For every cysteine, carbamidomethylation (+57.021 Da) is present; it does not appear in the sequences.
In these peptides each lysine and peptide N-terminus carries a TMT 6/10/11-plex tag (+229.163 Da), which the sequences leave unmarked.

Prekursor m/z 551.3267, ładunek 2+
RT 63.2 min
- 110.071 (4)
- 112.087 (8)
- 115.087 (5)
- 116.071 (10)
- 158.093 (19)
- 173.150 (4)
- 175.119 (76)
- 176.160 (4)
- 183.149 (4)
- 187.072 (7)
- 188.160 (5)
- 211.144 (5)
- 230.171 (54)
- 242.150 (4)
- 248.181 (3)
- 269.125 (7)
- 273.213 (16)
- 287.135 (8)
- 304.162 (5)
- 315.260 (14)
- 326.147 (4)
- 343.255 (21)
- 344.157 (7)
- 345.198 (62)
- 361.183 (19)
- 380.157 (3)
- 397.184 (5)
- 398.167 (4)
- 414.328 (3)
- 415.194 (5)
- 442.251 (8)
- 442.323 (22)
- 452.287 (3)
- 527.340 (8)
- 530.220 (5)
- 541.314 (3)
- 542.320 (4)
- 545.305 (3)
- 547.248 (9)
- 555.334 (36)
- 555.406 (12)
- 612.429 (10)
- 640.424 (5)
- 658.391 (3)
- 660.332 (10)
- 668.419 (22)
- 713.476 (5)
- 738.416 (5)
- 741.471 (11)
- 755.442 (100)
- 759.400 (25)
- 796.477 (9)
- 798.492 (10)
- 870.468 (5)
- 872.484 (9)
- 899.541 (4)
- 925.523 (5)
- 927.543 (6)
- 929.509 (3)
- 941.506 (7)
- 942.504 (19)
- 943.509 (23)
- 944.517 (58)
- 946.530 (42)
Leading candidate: IVIGEGER
Assignment confidence: 0.99
Mods: only the fixed ones | Theoretical neutral mass: 1100.6393 Da | Precursor error: -0.4 ppm | Intensity explained: 41% | Backbone bonds with an ion: 7 of 7 | From protein: D-fructose 1,6-bisphosphatase class 2/sedoheptulose 1,7-bisphosphatase (Synpcc7942_0505, Q31QY2) | Protein positions: 53-60 | Neutral mass: 1100.639 Da | Order not shown by the fragments: none
Peak annotations:
175.119 y1
230.171 cleaved tag
759.400 y7
442.323 b2
343.255 b1
361.183 y3
158.093 y1-NH3
315.260 a1
555.406 b3
741.471 b5
612.429 b4
798.492 b6
660.332 y6
547.248 y5
287.135 y2-NH3
112.087 imm. R-NH3
344.157 y3-NH3
927.543 b7
713.476 a5
304.162 y2
530.220 y5-NH3
899.541 a7
542.320 precursor-H2O++
414.328 a2

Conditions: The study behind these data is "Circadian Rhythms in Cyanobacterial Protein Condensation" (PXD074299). The sample is from Synechococcus elongatus PCC 7942 = FACHB-805. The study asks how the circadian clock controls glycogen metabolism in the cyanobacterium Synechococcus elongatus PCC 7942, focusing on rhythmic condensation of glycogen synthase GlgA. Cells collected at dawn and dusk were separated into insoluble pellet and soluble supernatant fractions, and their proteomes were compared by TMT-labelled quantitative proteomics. The sample: strain: PCC 7942; time: dawn; extract: soluble supernatant fraction. For digestion, trypsin was used. Mass spectrometer: Orbitrap Fusion Lumos. Fragmentation method: HCD.